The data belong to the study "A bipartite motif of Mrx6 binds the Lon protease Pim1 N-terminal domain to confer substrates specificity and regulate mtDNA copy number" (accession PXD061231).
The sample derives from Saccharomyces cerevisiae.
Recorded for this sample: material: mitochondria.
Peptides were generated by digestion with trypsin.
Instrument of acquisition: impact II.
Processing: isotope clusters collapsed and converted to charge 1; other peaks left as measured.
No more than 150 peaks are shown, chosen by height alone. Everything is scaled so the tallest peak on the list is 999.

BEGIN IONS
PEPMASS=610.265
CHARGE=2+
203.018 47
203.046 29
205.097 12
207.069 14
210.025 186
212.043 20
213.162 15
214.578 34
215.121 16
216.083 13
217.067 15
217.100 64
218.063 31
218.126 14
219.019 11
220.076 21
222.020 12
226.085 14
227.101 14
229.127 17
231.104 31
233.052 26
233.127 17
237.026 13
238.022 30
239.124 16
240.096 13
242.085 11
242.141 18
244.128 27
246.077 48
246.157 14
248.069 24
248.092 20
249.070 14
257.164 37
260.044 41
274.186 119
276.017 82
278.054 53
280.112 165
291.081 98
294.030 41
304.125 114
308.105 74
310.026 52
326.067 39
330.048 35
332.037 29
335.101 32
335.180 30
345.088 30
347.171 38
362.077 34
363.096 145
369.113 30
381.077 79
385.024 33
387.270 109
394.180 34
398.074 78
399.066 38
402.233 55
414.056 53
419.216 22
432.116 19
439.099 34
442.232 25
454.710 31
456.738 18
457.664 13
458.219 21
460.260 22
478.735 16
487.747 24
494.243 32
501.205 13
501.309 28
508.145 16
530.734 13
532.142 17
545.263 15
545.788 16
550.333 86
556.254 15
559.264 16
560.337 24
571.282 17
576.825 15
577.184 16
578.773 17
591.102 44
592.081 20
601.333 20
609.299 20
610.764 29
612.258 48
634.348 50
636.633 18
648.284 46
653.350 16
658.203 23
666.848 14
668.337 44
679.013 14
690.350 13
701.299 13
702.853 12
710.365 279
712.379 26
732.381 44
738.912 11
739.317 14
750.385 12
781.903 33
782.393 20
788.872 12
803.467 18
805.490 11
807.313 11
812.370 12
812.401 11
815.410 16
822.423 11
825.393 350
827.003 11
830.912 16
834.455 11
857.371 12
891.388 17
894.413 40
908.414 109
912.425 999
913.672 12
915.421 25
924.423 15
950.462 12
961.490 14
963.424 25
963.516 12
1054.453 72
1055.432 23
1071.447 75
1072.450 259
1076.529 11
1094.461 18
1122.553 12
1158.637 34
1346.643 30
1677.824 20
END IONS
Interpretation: FC[Carbamidomethyl]SDC[Carbamidomethyl]YLVR
Certainty: 99%
Mods: carbamidomethylation on C2 and carbamidomethylation on C5 | Theoretical neutral mass: 1218.5162 Da | Explained intensity: 44% | Bond coverage: 7 of 8 | Order not shown by the fragments: V8-R9
Assignments: 274.19: y2, 387.27: y3, 550.33: y4, 710.37: y5, 825.39: y6, 912.43: y7, 1072.45: y8, 308.11: b2, 257.16: y2-NH3, 347.17: y5-NH3^2, 894.41: y7-H2O, 1054.45: y8-H2O, 1055.43: y8-NH3, 280.11: a2, 220.08: internal C[Carbamidomethyl]S-CO, 248.07: internal C[Carbamidomethyl]S, 345.09: internal C[Carbamidomethyl]SD-H2O, 363.10: internal C[Carbamidomethyl]SD